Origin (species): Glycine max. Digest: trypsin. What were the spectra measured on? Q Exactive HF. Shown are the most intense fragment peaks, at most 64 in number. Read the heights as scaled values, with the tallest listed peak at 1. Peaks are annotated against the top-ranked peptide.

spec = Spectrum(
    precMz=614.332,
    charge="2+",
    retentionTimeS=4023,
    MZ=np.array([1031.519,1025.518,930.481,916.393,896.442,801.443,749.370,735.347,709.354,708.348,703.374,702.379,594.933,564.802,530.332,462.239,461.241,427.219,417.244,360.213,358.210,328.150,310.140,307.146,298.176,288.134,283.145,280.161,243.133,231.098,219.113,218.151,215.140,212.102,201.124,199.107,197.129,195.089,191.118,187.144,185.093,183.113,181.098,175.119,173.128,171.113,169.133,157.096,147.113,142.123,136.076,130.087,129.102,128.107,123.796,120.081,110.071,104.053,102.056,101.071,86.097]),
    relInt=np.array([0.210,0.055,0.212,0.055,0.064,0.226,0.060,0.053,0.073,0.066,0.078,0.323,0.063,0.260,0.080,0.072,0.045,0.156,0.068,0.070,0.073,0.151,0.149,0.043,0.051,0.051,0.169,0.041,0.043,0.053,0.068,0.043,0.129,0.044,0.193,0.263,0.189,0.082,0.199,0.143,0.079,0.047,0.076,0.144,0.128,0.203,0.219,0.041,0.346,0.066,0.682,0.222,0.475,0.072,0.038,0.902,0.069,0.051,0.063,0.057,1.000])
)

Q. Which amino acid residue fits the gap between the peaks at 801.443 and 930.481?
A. The residue matching the gap of 129.038 is glutamate (E), residue mass 129.043.

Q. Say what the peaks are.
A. 147.113 (y1); 417.244 (y4); 530.332 (y5); 702.379 (y7); 801.443 (y8); 930.481 (y9); 1031.519 (y10); 564.802 (y11^2); 197.129 (b2); 298.176 (b3); 427.219 (b4); 129.102 (y1-H2O); 130.087 (y1-NH3); 280.161 (b3-H2O); 169.133 (a2); 310.140 (int PTE-H2O); 328.150 (int PTE); 86.097 (Imm-L/I); 102.056 (Imm-E)

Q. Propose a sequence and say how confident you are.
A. VPTEVGDINGVK (99%)

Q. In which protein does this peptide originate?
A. Peptidase M16C associated domain-containing protein (LOC100778773, A0A0R4J2L6), residues 635 to 646.

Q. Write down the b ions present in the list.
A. b2, b3 and b4.

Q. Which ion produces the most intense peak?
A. Ion Imm-L/I is the peak at m/z 86.097: the immonium ion of leucine or isoleucine.